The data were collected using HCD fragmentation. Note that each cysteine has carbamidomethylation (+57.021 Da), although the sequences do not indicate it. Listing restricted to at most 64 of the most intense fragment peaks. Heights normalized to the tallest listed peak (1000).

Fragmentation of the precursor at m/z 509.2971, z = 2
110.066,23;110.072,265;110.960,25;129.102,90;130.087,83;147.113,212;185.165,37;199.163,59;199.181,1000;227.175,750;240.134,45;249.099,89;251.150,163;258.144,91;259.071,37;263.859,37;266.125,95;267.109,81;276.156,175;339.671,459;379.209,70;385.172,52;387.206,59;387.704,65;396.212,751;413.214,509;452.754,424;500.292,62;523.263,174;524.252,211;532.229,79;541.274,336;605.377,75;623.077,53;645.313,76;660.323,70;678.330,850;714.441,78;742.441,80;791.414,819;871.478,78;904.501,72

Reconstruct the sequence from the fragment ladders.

Precursor at m/z 509.2971 and 2+, hence neutral mass 1016.580 Da.

y-ion ladder, read starting at the C-terminus, from H2O plus a proton (19.018):
y1 147.113: +128.095 = K
y2 276.156: +129.043 = E
y3 413.214: +137.058 = H
y4 541.274: +128.060 = Q
y5 678.330: +137.056 = H
y6 791.414: +113.084 = L/I
y7 904.501: +113.087 = L/I
From the end of the y ladder to the whole peptide (MH+): 113.09 = L/I

In the b series, reading runs from the N-terminus and begins at a proton (1.007):
b2 227.175: +226.168 = perhaps L/I + L/I
b? 605.377: +378.202 = a gap (residues unknown)
b? 742.441: +137.064 = H
b? 871.478: +129.037 = E
Delta (MH+ - H2O - last b): 128.10 = K

LLIHQHEK matches; calculated mass 1016.577 Da. Caveat: nothing in these steps tells L from I.

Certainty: confident
Fragment matches: a_2 = 199.18 | y_5 = 678.33 | y_6 = 791.41 | y_6 2+ = 396.21 | b_2 = 227.18 | y_3 = 413.21 | y_5 2+ = 339.67 | y_7 2+ = 452.75 | y_4 = 541.27 | immonium H = 110.07 | y_1 = 147.11 | y_4-NH3 = 524.25 | y_2 = 276.16 | y_4-H2O = 523.26 | int(IH) = 251.15 | int(HQ) = 266.13 | y_2-H2O = 258.14 | y_1-H2O = 129.10 | int(HE-H2O) = 249.10 | y_1-NH3 = 130.09 | int(HE) = 267.11 | b_6 = 742.44 | int(HQHE) = 532.23 | a_6 = 714.44 | b_7 = 871.48 | b_5 = 605.38 | y_7 = 904.50 | y_5-H2O = 660.32 | int(IHQ) = 379.21 | precursor-H2O 2+ = 500.29 | y_6-H2O 2+ = 387.21